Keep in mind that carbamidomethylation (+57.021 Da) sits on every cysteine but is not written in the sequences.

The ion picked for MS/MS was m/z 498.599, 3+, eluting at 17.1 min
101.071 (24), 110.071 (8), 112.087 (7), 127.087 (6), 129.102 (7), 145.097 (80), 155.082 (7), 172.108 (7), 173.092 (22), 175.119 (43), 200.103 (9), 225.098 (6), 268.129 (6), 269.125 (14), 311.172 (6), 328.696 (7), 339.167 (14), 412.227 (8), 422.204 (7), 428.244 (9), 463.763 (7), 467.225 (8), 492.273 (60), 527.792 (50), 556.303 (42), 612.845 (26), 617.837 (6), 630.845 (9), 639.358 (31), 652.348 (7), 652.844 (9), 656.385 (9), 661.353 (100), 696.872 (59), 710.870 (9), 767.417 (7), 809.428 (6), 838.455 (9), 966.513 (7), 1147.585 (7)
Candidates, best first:
1. TAN[-17.0265]LGAGAAQPLRDR, probability 90%
Matched intensity: 87%; Bonds covered: 10 of 14; Protein: Apolipoprotein E (Apoe, P08226); Location: 202-216; Protein's organism: Mus musculus; Measured neutral mass: 1492.775 Da
Peaks accounted for: 101.071 is imm Q; 112.087 is imm R-NH3; 145.097 is a2; 155.082 is b2-H2O; 172.108 is internal AQ-CO; 173.092 is b2; 175.119 is y1; 200.103 is internal AQ; 268.129 is internal N[-17.0265]LG; 328.696 is y5++; 339.167 is internal AN[-17.0265]LG; 422.204 is b5-H2O; 428.244 is y7++; 463.763 is y8++; 492.273 is y9++; 527.792 is y10++; 556.303 is y11++; 612.845 is y12++; 639.358 is y5-NH3; 652.348 is y13-H2O++; 652.844 is y13-NH3++; 656.385 is y5; 661.353 is y13++; 696.872 is y14++; 767.417 is y6-NH3; 838.455 is y7-NH3; 966.513 is y9-NH3

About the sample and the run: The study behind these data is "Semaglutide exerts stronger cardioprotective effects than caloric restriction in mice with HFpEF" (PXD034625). This sample is of Mus musculus origin. Experimental condition: material: blood plasma. Protease: trypsin. Precursors were fragmented using HCD.